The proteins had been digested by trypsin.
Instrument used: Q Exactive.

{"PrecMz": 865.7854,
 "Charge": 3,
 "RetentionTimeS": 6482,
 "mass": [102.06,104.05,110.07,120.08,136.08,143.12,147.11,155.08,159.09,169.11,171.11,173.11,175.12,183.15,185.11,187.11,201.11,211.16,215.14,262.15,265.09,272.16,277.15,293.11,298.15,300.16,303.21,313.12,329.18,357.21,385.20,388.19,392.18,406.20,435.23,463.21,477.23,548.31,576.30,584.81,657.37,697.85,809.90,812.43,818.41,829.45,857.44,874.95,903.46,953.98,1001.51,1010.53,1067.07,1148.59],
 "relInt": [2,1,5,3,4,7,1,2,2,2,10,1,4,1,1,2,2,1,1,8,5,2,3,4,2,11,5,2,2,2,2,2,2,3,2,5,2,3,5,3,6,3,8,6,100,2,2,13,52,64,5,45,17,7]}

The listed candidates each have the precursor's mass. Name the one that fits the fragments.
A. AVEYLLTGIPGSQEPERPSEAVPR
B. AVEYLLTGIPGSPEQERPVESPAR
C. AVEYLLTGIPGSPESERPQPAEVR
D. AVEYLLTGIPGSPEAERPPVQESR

D, AVEYLLTGIPGSPEAERPPVQESR.

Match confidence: 0.99
Assignments: 102.06 (Imm-E); 136.08 (Imm-Y); 143.12 (a2); 155.08 (PG internal); 171.11 (b2); 175.12 (y1); 215.14 (LT internal); 262.15 (y2); 272.16 (a3); 277.15 (YL internal); 293.11 (EY internal); 300.16 (b3); 388.19 (EYL-H2O internal); 392.18 (VEY internal); 406.20 (EYL internal); 435.23 (a4); 463.21 (b4); 548.31 (a5); 576.30 (b5); 584.81 (y10(2+)); 697.85 (y12(2+)); 809.90 (y15-NH3(2+)); 812.43 (y7); 818.41 (y15(2+)); 829.45 (b8-H2O); 874.95 (y16(2+)); 903.46 (y17(2+)); 953.98 (y18(2+)); 1001.51 (y19-H2O(2+)); 1010.53 (y19(2+)); 1067.07 (y20(2+)); 1148.59 (y21(2+))